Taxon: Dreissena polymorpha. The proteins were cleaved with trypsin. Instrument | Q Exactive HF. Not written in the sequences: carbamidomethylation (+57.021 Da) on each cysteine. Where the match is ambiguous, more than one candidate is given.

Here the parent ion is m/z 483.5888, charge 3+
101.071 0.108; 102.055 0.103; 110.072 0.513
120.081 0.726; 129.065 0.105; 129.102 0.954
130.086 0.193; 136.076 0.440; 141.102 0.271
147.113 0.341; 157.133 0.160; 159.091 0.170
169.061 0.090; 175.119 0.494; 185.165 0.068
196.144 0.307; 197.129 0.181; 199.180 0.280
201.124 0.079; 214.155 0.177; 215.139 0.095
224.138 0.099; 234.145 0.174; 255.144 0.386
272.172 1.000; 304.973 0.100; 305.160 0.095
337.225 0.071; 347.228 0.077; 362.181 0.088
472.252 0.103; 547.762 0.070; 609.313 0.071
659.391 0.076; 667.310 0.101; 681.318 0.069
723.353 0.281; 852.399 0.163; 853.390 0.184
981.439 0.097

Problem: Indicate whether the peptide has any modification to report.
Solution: Negative.

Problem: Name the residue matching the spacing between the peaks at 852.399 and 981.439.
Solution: Between the peaks lies a gap of 129.040, matching glutamate (E), for which the residue mass is 129.043.

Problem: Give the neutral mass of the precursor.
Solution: (m/z − 1.00728) × 3 = 1447.745 Da.

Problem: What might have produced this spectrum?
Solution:
1. QLLLEEGGHAEPR (confidence 99%)

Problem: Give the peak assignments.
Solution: y2 = 272.172; imm(H) = 110.072; y1 = 175.119; y2-NH3 = 255.144; y7 = 723.353; a2 = 214.155; y8 = 852.399; a1 = 101.071; y4 = 472.252; imm(E) = 102.055; b2-H2O = 224.138; y9 = 981.439; y5²⁺ = 305.160; y7²⁺ = 362.181; b3-H2O = 337.225; y5 = 609.313; y10²⁺ = 547.762